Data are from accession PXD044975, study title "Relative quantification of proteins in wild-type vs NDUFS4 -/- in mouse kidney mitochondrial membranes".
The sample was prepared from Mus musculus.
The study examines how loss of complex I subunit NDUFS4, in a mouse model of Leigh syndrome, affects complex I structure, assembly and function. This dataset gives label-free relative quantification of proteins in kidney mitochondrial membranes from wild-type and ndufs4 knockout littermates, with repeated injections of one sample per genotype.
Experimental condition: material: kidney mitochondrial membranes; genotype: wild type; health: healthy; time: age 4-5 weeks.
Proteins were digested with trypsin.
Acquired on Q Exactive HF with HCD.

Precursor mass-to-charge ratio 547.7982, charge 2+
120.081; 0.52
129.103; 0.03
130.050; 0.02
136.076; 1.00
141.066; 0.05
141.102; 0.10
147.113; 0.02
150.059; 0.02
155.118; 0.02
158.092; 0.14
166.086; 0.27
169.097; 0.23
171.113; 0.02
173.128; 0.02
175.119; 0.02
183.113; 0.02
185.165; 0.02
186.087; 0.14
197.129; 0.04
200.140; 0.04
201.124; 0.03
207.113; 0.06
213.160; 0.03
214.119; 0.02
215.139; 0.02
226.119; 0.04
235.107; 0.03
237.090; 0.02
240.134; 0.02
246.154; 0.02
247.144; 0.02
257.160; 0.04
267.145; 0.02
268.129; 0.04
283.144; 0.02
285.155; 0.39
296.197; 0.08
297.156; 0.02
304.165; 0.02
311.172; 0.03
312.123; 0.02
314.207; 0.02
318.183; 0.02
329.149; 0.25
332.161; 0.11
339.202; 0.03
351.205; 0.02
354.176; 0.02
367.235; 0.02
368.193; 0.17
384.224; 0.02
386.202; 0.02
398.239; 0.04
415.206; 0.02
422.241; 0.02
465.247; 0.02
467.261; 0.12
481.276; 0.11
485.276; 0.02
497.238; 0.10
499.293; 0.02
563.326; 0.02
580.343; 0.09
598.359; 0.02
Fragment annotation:
120.081 F immonium
136.076 Y immonium
141.102 int(PA-CO)
158.092 a2+
166.086 y1+
169.097 int(PA)
171.113 int(AV)
173.128 int(TV-CO)
183.113 int(TV-H2O)
185.165 int(VI-CO)
186.087 b2+
197.129 int(VP)
201.124 int(TV)
207.113 int(AY-CO)
213.160 int(VI)
215.139 int(IT)
235.107 int(AY)
257.160 a3+
267.145 b3-H2O+
268.129 b3-NH3+
285.155 b3+
296.197 int(VIT-H2O)
314.207 int(VIT)
329.149 y2+
332.161 int(PAY)
398.239 b4+
481.276 b5-H2O+
497.238 y4+
580.343 b6-H2O+
598.359 b6+
First choice: NAVITVPAYF, probability 0.99
Modifications: none
Chemical formula: C53H79N11O14
Calculated mass: 1093.5808 Da
Backbone bonds with an ion: 6 of 9
Peptide ends: one end was not made by the enzyme
Residues whose order the peaks leave open: N1-A2, T5-V6, P7-A8